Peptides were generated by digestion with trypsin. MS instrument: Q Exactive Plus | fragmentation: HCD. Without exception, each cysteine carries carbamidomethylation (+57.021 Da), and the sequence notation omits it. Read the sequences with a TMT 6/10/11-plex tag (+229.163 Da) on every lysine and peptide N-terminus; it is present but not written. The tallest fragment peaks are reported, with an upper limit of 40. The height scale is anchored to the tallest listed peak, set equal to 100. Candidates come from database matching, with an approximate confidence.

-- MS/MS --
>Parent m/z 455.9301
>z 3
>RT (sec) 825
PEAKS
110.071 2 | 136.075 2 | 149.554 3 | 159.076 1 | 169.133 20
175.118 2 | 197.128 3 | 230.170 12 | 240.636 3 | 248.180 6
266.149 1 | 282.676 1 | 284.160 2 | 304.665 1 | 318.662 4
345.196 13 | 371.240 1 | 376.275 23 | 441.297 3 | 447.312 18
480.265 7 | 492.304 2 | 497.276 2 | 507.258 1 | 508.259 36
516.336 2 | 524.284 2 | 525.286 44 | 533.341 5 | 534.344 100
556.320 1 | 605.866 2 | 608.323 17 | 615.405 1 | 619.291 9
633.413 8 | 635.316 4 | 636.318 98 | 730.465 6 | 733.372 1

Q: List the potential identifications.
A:
1. DYQPVSAK	0.99

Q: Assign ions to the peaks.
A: y3 = 534.344, b3 = 636.318, b2 = 508.259, y1 = 376.275, internal PV-28 = 169.133, y2 = 447.312, a3 = 608.323, b1 = 345.196, tag ion = 230.170, b3-17 = 619.291, y4 = 633.413, a2 = 480.265, y5 = 730.465, internal PV = 197.128, internal PVS = 284.160, imm(Y) = 136.075, y3-18 = 516.336, internal PVS-18 = 266.149, internal SA = 159.076, b4 = 733.372, y4-18 = 615.405

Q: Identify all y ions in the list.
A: y1, y2, y3, y4 and y5.